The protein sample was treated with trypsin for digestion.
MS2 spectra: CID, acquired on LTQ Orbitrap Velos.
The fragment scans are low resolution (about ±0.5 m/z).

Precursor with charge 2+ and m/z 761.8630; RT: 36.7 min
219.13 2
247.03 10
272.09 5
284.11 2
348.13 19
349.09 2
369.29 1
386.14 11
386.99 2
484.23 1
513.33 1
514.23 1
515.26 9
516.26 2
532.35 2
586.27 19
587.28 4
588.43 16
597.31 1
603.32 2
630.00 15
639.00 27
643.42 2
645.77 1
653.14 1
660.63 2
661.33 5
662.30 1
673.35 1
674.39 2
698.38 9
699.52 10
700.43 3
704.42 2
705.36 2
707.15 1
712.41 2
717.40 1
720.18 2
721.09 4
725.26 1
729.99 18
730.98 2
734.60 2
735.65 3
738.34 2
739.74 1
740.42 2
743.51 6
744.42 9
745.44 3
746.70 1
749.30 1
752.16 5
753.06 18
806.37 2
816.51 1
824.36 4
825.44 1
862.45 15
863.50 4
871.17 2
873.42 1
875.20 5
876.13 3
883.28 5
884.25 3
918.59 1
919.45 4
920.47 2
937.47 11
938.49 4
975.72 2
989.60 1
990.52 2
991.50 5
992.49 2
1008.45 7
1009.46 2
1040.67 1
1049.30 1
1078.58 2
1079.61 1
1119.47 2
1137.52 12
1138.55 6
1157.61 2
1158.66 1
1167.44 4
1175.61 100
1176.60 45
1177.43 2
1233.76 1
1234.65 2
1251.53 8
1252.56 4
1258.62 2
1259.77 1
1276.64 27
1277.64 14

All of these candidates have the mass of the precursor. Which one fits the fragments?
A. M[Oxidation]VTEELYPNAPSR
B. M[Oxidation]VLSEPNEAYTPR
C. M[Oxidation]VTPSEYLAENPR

C

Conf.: 99%
Labelled peaks:
b2: 247.03
y2: 272.09
b3: 348.13
y3: 386.14
y3 iso1: 386.99
y4: 515.26
y4 iso1: 516.26
y5: 586.27
y5 iso1: 587.28
y10²⁺: 588.43
y11-H2O²⁺: 630.00
y11²⁺: 639.00
b6: 661.33
b6 iso1: 662.30
y6: 699.52
y6 iso1: 700.43
precursor-H2O²⁺: 753.06
b7: 824.36
b7 iso1: 825.44
y7: 862.45
y7 iso1: 863.50
b8-H2O: 919.45
b8-H2O iso1: 920.47
b8: 937.47
b8 iso1: 938.49
b9-H2O: 990.52
y8: 991.50
y8 iso1: 992.49
b9: 1008.45
b9 iso1: 1009.46
y9: 1078.58
y9 iso1: 1079.61
b10: 1137.52
b10 iso1: 1138.55
y10-H2O: 1157.61
y10-H2O iso1: 1158.66
y10: 1175.61
y10 iso1: 1176.60
b11: 1251.53
b11 iso1: 1252.56
y11: 1276.64
y11 iso1: 1277.64